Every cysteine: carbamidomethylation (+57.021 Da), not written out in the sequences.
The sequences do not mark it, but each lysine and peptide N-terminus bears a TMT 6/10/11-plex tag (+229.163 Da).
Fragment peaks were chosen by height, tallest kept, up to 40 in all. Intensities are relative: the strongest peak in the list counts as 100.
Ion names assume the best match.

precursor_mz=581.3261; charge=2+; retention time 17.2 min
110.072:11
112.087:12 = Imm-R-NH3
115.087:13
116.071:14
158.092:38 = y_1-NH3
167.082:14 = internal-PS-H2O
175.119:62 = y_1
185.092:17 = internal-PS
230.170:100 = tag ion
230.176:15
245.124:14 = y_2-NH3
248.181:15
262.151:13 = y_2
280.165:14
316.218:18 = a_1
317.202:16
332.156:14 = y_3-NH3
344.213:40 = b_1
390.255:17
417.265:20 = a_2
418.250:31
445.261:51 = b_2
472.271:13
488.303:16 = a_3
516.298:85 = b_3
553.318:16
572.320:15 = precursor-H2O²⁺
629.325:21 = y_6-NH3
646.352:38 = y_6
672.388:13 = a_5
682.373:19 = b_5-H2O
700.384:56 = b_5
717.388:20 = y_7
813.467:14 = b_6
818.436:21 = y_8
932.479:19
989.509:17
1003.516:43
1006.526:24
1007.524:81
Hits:
1. NTAPSLSSR (99%)
Modified residues: only the fixed ones
Molecular formula: C45[13C]4H85N14[15N]O17
Theoretical neutral mass: 1160.6352 Da
Precursor error: +2.1 ppm
Matched intensity: 67%
Bonds covered: 7 of 8
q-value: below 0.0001
Protein: Chromodomain Y-like protein (CDYL, Q9Y232)
Order not fixed by the main ion series: P4-S5

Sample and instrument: Biological source: Homo sapiens. The sample: run type: fraction series; material: cells; fraction: 4. Digestion was done with trypsin. Mass spectrometer: Q Exactive HF. Fragmentation method: HCD.